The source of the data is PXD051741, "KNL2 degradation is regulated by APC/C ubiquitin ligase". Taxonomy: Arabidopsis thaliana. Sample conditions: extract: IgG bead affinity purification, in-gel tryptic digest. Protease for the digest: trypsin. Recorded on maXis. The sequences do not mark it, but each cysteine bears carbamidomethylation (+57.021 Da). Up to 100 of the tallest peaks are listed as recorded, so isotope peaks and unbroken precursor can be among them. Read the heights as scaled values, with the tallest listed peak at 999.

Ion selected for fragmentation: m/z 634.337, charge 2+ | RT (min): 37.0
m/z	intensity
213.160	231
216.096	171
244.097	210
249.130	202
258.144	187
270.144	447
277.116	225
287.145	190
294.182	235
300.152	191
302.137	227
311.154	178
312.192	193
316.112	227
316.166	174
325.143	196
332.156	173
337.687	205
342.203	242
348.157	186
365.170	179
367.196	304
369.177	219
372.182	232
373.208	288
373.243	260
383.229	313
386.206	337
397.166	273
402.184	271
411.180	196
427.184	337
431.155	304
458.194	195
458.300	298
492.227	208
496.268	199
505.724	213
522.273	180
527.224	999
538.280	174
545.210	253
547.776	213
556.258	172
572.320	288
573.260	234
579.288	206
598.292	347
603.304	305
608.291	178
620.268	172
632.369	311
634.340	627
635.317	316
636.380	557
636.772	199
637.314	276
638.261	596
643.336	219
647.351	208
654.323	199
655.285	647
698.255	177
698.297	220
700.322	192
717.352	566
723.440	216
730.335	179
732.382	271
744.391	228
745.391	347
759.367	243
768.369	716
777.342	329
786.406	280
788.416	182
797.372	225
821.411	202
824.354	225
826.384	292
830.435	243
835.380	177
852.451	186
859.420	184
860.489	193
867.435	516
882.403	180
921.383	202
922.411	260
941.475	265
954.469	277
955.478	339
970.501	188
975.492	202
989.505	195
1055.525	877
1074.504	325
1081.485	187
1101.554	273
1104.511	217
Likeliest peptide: VLTSVIQCYGK, 0.99
Elemental formula: C56H94N14O17S
Monoisotopic mass: 1266.6642 Da
Bond coverage: 7 of 10
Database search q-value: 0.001
Observed mass: 1266.659 Da
Cleavage: one end was not made by the enzyme
Peaks accounted for:
y3	367.20
y4	527.22
y5	655.29
y6	768.37
y7	867.44
y8	954.47
y9	1055.53
b2	213.16
y5-NH3	638.26
b4-H2O	383.23
b7-H2O	723.44
precursor 2+	634.34